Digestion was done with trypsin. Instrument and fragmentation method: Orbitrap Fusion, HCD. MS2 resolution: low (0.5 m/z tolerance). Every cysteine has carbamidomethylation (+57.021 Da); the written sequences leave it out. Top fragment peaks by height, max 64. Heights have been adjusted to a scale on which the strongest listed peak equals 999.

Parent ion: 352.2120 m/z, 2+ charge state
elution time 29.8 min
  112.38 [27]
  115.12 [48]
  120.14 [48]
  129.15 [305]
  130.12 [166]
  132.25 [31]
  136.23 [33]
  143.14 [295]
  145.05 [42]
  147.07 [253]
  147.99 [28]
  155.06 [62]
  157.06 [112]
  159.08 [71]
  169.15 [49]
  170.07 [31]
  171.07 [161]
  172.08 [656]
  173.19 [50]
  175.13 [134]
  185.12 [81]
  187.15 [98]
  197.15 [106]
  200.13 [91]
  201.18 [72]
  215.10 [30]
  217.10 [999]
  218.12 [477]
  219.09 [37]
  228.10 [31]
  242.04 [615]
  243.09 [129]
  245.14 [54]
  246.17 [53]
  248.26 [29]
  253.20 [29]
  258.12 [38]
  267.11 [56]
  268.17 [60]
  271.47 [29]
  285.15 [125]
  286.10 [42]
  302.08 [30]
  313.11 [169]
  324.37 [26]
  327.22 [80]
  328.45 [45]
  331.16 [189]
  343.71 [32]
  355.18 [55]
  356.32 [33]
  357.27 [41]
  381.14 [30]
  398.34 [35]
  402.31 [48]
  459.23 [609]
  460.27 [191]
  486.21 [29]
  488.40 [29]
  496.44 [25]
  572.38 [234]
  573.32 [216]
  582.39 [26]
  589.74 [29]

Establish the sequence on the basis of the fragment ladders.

The neutral mass calculated from the precursor m/z 352.2120 and charge 2+ is 702.409 Da.

With water plus a proton (19.018) as the starting point, the y ladder from the C-terminus reads:
y1 147.07: +128.05 = K/Q
y2 218.12: +71.05 = A
y3 331.16: +113.04 = L/I
y4 402.31: +71.15 = A
y5 459.23: +56.92 = G
y6 572.38: +113.15 = L/I
Step from the final y ion to the whole peptide (MH+): 131.04 = M

From a start of one proton (1.007), the b ions read from the N-terminal end:
b2 245.14: +244.13 = tentatively D + E, or F + P, or L/I + M, or M(+15.99) + P, order unknown
b3 302.08: +56.94 = G
b5 486.21: +184.13 = tentatively A + L/I, or P + S, order unknown
From the final b ion to the whole peptide (MH+ minus water): 199.20 = tentatively A + K/Q, order unknown

The sequence assigned to this spectrum is MLGALAK, and its computed mass is 702.410 Da. Telling L from I or K from Q takes more than these masses.

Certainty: 0.99
Labelled peaks:
ion	m/z
y_1-H2O	129.15
y_1	147.07
y_2-H2O	200.13
a_2	217.10
y_2	218.12
b_2	245.14
b_3	302.08
y_3-H2O	313.11
y_3	331.16
b_4-H2O	355.18
y_4	402.31
y_5	459.23
y_5 isotope	460.27
b_5	486.21
y_6	572.38